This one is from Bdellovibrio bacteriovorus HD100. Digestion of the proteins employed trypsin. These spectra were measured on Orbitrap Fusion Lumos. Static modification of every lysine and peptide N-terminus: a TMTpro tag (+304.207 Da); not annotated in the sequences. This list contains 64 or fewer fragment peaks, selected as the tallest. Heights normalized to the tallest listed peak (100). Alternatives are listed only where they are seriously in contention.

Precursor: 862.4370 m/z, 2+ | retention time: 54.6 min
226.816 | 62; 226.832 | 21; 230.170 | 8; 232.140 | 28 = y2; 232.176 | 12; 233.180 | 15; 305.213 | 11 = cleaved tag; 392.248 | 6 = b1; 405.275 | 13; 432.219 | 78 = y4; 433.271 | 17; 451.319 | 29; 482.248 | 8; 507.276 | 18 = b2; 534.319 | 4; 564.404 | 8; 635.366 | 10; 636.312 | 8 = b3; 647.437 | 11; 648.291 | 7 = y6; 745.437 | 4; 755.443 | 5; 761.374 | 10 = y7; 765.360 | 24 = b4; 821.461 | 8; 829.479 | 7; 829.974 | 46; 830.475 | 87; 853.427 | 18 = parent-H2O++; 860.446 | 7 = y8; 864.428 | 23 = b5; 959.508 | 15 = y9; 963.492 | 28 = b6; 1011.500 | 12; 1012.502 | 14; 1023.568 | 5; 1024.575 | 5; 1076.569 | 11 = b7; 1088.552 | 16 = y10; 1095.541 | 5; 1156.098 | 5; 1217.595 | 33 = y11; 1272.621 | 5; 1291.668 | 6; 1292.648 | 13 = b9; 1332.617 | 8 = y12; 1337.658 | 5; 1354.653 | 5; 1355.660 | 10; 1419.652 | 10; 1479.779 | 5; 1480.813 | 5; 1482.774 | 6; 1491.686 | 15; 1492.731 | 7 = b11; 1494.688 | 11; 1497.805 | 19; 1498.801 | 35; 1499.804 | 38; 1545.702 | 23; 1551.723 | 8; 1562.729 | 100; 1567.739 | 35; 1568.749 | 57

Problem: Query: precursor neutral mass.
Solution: A neutral mass of 1722.859 Da follows from (m/z − 1.00728) × 2.

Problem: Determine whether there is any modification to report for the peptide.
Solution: No.

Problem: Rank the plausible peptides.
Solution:
1. SDEEVVLTDAEGR, probability 99%

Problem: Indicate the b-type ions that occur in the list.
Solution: b1, b2, b3, b4, b5, b6, b7, b9 and b11.

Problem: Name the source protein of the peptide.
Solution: Uncharacterized protein (Bd2092, Q6MLC1), residues 171 to 183.

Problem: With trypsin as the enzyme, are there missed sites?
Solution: Zero.

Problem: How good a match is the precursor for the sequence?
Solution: The calculated m/z comes out at 862.4371, for an error of -0.1 ppm.